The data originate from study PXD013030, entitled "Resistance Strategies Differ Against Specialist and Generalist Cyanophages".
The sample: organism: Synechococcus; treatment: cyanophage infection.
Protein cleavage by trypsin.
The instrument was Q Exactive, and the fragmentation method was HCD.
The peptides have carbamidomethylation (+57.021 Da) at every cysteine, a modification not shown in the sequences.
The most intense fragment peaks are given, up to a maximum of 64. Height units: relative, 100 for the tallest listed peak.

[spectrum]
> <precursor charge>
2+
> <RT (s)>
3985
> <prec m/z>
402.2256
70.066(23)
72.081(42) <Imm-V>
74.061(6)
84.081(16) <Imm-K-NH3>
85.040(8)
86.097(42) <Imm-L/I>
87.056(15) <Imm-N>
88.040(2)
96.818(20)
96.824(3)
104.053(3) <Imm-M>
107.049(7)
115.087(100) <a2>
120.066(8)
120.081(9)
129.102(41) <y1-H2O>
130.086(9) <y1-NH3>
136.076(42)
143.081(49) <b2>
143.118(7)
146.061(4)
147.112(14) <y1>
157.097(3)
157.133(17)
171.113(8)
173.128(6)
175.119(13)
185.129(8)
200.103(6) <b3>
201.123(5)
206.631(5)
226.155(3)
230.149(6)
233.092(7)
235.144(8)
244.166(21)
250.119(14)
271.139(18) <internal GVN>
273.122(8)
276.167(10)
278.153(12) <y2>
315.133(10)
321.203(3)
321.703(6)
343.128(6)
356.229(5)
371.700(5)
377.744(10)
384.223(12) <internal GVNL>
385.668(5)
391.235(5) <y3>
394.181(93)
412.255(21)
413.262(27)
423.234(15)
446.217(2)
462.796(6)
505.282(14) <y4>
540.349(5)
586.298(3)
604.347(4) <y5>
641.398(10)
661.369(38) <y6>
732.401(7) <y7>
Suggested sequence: AAGVNLMK, confident, 99%
Molecular formula: C34H62N10O10S
Calculated monoisotopic mass: 802.4371 Da
Precursor error: -0.6 ppm
Matched intensity: 47%
Backbone bonds with an ion: 7 of 7
Precursor neutral mass: 802.437 Da
Specificity: one end was not made by the enzyme
Order not shown by the fragments: none